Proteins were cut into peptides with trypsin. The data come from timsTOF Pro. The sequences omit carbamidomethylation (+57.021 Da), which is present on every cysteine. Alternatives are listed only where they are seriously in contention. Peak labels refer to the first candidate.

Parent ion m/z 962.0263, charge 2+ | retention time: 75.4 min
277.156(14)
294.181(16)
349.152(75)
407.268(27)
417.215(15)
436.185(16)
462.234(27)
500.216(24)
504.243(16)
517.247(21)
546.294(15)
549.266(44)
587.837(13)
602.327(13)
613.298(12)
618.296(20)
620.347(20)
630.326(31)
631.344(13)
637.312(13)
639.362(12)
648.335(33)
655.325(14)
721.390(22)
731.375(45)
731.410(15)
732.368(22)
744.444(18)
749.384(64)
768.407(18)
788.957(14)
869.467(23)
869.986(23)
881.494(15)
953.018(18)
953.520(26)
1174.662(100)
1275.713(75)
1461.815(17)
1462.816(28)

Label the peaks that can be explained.
y2 +FK 294.181, y3 +I 407.268, y6 +SHL 744.444, y10 1174.662, y10²⁺ 587.837, y11 +T 1275.713, y13 +SV 1461.815, y13²⁺ 731.410, b3 +GQY 349.152, b4 +L 462.234, b5 +S 549.266, b6 +V 648.335, b7 +T 749.384, y2-NH3 277.156, b6-H2O 630.326, b7-H2O 731.375, b7-NH3 732.368, a7 721.390, parent-H2O²⁺ 953.018, parent-NH3²⁺ 953.520, internal PLGYSH 655.325, y13 M+1 1462.816

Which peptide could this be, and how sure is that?
GQYLSVTPLGYSHLIFK - 0.99